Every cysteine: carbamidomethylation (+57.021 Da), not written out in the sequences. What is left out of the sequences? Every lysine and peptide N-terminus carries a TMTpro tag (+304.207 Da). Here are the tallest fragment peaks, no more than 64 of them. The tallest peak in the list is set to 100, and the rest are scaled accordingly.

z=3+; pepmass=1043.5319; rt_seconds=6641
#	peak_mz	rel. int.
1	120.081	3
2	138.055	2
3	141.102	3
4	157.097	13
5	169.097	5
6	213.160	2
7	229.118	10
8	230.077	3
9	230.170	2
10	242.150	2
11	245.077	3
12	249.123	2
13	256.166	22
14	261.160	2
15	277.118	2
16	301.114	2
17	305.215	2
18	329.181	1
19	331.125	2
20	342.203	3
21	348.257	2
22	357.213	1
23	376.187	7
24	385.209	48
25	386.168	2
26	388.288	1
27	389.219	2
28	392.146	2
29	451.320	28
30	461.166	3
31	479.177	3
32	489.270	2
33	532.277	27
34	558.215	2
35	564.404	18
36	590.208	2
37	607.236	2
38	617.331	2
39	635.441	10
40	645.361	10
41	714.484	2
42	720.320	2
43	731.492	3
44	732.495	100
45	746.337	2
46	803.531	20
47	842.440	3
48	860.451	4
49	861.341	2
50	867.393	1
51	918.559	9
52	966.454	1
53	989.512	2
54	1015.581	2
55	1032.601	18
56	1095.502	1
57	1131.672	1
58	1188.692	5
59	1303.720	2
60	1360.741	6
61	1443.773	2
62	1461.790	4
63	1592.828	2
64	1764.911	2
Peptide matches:
* FLQS(ph)FDEITAMTGDGVNDAPALK (70%)
* FLQSFDEIT(ph)AMTGDGVNDAPALK (20%)
Observed mass: 3127.574 Da
Ion assignments under the best match:
120.081 immonium F
141.102 int(AP-CO)
157.097 int(GV)
169.097 int(AP)
230.077 int(ND)
242.150 int(LQ)
245.077 int(DE)
301.114 int(NDA)
305.215 intact tag
331.125 int(TGDG)
386.168 int(DGVN)
392.146 int(FDE)
451.320 y1
564.404 y2
635.441 y3
714.484 y4-H2O
732.495 y4
803.531 y5
918.559 y6
1015.581 y7-NH3
1032.601 y7
1131.672 y8
1188.692 y9
1303.720 y10
1360.741 y11
1443.773 y12-H2O
1461.790 y12
1592.828 y13
1764.911 y15

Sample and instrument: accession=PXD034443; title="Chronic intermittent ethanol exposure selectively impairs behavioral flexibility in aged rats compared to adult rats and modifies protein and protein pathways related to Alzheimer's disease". Biological source: Rattus norvegicus. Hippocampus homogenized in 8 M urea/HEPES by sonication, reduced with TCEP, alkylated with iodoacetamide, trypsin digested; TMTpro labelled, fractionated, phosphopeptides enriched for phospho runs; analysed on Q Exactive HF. Experimental condition: material: hippocampus; time: young adult (8 weeks old at start); tmt mix: ethanol gavage and water gavage rats; fraction: 1. Cleaved with trypsin. Spectra from Q Exactive HF.